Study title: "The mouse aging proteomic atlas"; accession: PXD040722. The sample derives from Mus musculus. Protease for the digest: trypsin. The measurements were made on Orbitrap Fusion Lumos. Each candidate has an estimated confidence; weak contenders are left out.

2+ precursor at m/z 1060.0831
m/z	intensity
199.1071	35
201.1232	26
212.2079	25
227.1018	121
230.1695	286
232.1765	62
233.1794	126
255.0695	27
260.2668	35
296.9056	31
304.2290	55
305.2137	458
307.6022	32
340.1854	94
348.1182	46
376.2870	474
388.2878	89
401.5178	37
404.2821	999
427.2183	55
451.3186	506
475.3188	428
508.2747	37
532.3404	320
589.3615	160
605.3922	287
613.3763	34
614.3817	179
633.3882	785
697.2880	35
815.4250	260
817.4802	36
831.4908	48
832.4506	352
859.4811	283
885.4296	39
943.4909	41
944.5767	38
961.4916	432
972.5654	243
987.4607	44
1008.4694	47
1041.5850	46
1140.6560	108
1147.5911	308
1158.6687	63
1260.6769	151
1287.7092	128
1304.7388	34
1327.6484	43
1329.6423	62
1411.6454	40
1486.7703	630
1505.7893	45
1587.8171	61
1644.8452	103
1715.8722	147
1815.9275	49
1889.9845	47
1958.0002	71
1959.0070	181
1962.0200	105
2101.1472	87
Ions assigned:
m/z 199.1071: int(TP)
m/z 201.1232: int(LS)
m/z 227.1018: int(PE)
m/z 305.2137: whole tag
m/z 340.1854: int(PEL)
m/z 348.1182: int(EW[Dioxidation])
m/z 376.2870: a_1+
m/z 404.2821: b_1+
m/z 427.2183: int(PELS)
m/z 451.3186: y_1+
m/z 475.3188: b_2+
m/z 532.3404: b_3+
m/z 605.3922: a_4+
m/z 614.3817: y_2+
m/z 633.3882: b_4+
m/z 815.4250: y_3-NH3+
m/z 831.4908: a_6+
m/z 832.4506: y_3+
m/z 859.4811: b_6+
m/z 943.4909: y_4-H2O+
m/z 944.5767: a_7+
m/z 961.4916: y_4+
m/z 972.5654: b_7+
m/z 1041.5850: b_8-H2O+
m/z 1140.6560: b_9-H2O+
m/z 1147.5911: y_6+
m/z 1158.6687: b_9+
m/z 1260.6769: y_7+
m/z 1287.7092: b_10+
m/z 1486.7703: y_9+
m/z 1505.7893: b_11+
m/z 1587.8171: y_10+
m/z 1644.8452: y_11+
m/z 1715.8722: y_12+
Hits:
1. [TMTpro]-VAGTPELSVEW[Dioxidation]YK[TMTpro], 90%
Elemental formula: C85[13C]14H153N17[15N]4O29; Theoretical neutral mass: 2118.1494 Da; Precursor mass error: +1.1 ppm; Matched intensity: 81%; Bond coverage: 10 of 12; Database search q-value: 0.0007; From protein: Titin (Ttn, A2ASS6); Location: 6615-6627; Organism: Mus musculus